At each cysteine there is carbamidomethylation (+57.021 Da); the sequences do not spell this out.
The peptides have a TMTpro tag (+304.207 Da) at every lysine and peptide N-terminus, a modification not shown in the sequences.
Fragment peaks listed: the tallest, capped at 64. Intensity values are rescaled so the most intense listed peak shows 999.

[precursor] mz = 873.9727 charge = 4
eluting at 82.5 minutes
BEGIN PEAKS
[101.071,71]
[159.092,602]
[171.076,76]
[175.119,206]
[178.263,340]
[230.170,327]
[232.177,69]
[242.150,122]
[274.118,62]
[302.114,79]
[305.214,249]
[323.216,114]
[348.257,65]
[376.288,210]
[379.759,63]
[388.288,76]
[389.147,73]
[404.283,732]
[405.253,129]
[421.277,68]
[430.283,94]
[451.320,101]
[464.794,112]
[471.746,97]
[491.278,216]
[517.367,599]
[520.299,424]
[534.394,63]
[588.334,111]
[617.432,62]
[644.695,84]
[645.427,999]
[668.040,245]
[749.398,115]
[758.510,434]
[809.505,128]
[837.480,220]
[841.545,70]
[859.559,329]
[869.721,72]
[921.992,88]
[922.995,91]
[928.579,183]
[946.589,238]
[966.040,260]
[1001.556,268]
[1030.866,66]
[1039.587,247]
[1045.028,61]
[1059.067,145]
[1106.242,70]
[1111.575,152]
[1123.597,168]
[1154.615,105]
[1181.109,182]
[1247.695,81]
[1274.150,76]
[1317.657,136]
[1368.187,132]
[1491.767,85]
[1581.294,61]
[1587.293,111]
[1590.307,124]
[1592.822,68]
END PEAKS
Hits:
1. VLQLTSWDEDAWASKDTEAMKR, confident
Elemental formula: C136[13C]21H249N33[15N]6O47S | Theoretical neutral mass: 3491.8540 Da | Mass error: +2.2 ppm | Matched intensity: 74% | Bond coverage: 16 of 21 | Protein: Vinculin (Vcl, Q64727) | Location: 247-268 | Organism: Mus musculus | Observed mass: 3491.862 Da | Residues whose order the peaks leave open: W12-A13, S14-K15, T17-E18, A19-K21
Matched peaks:
mz,ion
175.119,y(1)
809.505,y(4)
405.253,y(4) 2+
1039.587,y(6)
520.299,y(6) 2+
1154.615,y(7)
837.480,y(9) 2+
966.040,y(11) 2+
1001.556,y(12) 2+
668.040,y(12) 3+
1059.067,y(13) 2+
1123.597,y(14) 2+
749.398,y(14) 3+
1181.109,y(15) 2+
1274.150,y(16) 2+
1317.657,y(17) 2+
1368.187,y(18) 2+
404.283,b(1)
517.367,b(2)
645.427,b(3)
758.510,b(4)
859.559,b(5)
946.589,b(6)
1247.695,b(8)
1491.767,b(10)
841.545,b(5)-H2O
928.579,b(6)-H2O
376.288,a(1)
617.432,a(3)
869.721,precursor-NH3 4+
242.150,internal LQ
274.118,internal SW
302.114,internal WD
389.147,internal SWD
101.071,imm. Q
159.092,imm. W
305.214,intact tag

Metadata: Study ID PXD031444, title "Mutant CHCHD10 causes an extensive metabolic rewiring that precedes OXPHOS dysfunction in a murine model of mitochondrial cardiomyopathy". Biological source: Mus musculus. Digestion: trypsin. Peptides were fragmented with HCD and the spectra were recorded on Orbitrap Fusion Lumos.